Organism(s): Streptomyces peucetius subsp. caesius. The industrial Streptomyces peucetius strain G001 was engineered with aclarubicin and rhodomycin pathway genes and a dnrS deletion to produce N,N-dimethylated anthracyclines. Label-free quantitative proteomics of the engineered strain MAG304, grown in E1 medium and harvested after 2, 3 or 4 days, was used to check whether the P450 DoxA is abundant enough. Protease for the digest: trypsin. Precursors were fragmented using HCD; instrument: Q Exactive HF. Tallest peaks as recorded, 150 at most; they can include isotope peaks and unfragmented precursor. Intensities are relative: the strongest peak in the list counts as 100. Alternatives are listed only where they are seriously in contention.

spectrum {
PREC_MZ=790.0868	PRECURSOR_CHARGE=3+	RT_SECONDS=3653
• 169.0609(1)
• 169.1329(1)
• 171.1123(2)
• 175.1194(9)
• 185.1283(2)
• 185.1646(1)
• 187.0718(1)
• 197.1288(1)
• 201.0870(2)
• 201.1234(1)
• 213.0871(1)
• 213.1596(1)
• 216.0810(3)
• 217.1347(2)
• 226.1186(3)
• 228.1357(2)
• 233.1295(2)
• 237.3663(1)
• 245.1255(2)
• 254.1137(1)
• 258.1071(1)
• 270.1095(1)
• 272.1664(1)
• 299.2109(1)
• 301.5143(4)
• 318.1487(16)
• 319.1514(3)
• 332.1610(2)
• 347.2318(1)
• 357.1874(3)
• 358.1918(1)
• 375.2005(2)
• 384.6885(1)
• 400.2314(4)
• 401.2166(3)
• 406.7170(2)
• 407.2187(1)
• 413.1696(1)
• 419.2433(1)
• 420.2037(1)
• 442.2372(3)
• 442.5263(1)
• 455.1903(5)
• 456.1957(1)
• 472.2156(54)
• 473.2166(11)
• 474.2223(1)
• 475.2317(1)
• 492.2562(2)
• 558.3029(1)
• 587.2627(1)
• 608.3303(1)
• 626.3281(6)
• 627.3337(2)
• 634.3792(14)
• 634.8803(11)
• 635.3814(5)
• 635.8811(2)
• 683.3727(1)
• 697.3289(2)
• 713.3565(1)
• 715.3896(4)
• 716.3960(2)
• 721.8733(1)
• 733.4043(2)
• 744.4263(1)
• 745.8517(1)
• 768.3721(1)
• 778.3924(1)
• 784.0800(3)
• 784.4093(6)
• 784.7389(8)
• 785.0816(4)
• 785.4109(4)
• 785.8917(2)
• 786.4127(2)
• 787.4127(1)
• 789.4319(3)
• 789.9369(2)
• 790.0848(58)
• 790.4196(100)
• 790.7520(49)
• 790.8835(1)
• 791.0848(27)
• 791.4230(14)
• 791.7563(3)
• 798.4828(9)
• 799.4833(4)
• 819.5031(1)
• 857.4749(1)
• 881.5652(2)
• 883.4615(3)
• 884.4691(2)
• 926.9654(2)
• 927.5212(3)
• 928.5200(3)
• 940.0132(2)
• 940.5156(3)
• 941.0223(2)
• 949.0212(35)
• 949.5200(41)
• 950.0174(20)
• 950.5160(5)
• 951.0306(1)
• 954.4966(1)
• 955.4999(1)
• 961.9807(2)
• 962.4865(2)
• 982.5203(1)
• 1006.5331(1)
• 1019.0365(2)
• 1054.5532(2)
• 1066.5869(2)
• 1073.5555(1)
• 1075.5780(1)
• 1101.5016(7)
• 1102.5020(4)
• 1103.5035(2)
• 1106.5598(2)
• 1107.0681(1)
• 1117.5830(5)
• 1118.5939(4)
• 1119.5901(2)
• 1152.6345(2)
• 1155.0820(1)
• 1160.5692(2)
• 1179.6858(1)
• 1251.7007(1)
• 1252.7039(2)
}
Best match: RAEDPQAAFDALREPLAALASR - 0.99
Modified residues: none
Monoisotopic mass: 2367.2295 Da
Share of listed intensity explained: 76%
Cleavages seen: 11 of 21
Neutral mass: 2367.239 Da
Residues the ladder does not order: A2-E3, P5-Q6, F9-D10, A11-R13, P15-A18, L19-S21
Peak annotations:
790.4196: prec^3 M+1
790.0848: prec^3
472.2156: b4
790.7520: prec^3 M+2
949.5200: y18^2 M+1
949.0212: y18^2
791.0848: prec^3 M+3
950.0174: y18^2 M+2
634.3792: y12^2
634.8803: y12^2 M+1
473.2166: b4 M+1
798.4828: y8
175.1194: y1
784.7389: prec-NH3^3 M+1
1101.5016: b10
784.4093: prec-NH3^3
950.5160: y18^2 M+3
455.1903: b4-NH3
635.3814: y12^2 M+2
799.4833: y8 M+1
1102.5020: b10 M+1
927.5212: y9
226.1186: int(PQ)
357.1874: b3
784.0800: prec-H2O^3
940.5156: y18-H2O^2 M+1
928.5200: y9 M+1
940.0132: y18-H2O^2
245.1255: y2-NH3
785.8917: b14^2
185.1283: int(AL)
1106.5598: y21^2
962.4865: b18^2 M+1
1066.5869: y10-NH3
697.3289: b6
941.0223: y18-H2O^2 M+2
201.0870: int(AE)
961.9807: b18^2
635.8811: y12^2 M+3
1103.5035: b10 M+2
213.0871: int(DP)
1107.0681: y21^2 M+1
1179.6858: y11-NH3
1006.5331: y19^2
413.1696: int(AEDP)
456.1957: b4-NH3 M+1
420.2037: b8^2
358.1918: b3 M+1
768.3721: b7
187.0718: int(DA)
683.3727: y13-NH3^2
384.6885: b7^2
474.2223: b4 M+2